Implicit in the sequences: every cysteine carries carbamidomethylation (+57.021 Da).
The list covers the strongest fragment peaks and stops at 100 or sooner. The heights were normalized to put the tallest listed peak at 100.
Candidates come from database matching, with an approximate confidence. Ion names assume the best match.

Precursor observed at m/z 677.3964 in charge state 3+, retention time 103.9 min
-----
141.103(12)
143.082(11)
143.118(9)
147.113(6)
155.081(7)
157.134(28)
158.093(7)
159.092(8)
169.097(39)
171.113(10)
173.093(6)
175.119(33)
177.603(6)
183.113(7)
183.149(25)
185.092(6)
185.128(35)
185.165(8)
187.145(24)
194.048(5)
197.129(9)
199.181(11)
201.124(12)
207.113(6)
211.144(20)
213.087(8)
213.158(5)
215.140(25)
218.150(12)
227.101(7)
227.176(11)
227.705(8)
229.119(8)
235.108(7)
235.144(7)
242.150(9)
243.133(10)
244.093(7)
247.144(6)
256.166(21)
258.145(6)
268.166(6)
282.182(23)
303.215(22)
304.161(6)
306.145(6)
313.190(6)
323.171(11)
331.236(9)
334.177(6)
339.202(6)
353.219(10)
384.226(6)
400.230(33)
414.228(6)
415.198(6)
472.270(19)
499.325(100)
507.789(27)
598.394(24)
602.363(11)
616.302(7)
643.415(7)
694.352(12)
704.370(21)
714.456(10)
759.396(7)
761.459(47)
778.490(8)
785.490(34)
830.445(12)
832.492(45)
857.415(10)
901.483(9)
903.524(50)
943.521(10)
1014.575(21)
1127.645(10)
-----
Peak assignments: 147.11: y1+, 201.12: y2-NH3+, 218.15: y2+, 256.17: internal LAA, 268.17: internal VPA, 282.18: internal PAL, 306.15: internal AAY, 331.24: y3+, 334.18: internal AYV, 353.22: internal PALA, 472.27: b8++, 499.33: y5+, 507.79: b9++, 598.39: y6+, 761.46: y7+, 832.49: y8+, 903.52: y9+, 943.52: b8+, 1014.58: b9+, 1127.65: b10+
Proposed peptides:
#1 MKKEELLAALAAYVPALAK: almost certain, 99%
Modified residues: none
Formula: C94H160N22O25S
Calculated mass: 2029.1646 Da
Precursor mass error: +1.4 ppm
Matched intensity: 40%
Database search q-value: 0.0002
Protein match: Conserved domain protein (MXAN_2993, Q1D821)
Position in protein: 29-47
Organism: Myxococcus xanthus
Precursor neutral mass: 2029.167 Da
Stretches of unproven order: M1-A8, P15-A16

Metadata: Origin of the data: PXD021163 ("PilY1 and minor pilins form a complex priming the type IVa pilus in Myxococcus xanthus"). Sample from Myxococcus xanthus DK 1622. Recorded for this sample: strain: DK1622 derivative. The enzyme used for digestion was trypsin. Instrument: Q Exactive.